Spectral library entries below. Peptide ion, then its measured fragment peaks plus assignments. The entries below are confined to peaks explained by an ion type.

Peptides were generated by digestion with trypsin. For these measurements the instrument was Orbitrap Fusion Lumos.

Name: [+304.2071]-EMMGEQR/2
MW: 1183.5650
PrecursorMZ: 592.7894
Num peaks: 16
175.119 31 y1
285.167 7 y2-H2O
286.151 23 y2-NH3
303.177 100 y2
305.215 7 cleaved tag
434.257 22 b1
489.243 13 y4
565.296 32 b2
603.255 9 y5-NH3
620.284 11 y5
696.340 25 b3
734.296 8 y6-NH3
751.322 40 y6
753.361 32 b4
854.407 18 a5
882.402 55 b5
Certainty: 99%

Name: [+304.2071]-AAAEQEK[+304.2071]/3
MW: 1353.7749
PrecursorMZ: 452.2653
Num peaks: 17
201.087 4 AE internal
281.679 9 y2-H2O²⁺
305.214 23 cleaved tag
345.709 11 y3-H2O²⁺
348.257 8 a1
376.251 38 b1
419.294 5 a2
447.289 89 b2
490.330 11 a3
518.326 100 b3
562.352 12 y2-H2O
580.363 41 y2
619.375 8 a4
647.368 42 b4
691.396 18 y3-NH3
708.421 5 y3
775.430 5 b5
Certainty: 95%